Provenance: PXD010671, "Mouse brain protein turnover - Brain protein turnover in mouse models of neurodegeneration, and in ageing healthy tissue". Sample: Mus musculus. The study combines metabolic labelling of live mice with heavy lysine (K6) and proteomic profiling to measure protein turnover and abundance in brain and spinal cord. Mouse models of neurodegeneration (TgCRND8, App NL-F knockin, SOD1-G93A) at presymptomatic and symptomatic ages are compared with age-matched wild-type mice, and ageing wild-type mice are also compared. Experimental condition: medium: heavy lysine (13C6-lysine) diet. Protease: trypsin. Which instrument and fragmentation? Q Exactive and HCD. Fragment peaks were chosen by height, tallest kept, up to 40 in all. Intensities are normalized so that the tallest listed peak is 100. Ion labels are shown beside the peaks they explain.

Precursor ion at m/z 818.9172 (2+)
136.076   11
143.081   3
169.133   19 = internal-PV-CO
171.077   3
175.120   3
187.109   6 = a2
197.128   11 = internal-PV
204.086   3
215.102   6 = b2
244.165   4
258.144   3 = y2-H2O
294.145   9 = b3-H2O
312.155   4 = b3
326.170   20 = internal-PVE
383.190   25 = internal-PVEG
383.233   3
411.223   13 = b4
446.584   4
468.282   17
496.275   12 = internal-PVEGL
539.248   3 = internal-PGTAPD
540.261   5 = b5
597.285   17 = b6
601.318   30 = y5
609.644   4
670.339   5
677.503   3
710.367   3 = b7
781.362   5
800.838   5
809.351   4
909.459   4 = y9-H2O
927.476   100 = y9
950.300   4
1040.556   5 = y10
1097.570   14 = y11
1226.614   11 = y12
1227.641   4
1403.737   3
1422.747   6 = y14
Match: [+26.0157]-TSPVEGLPGTAPDLEK
Confidence in the match: 0.40
Neutral mass: 1635.820 Da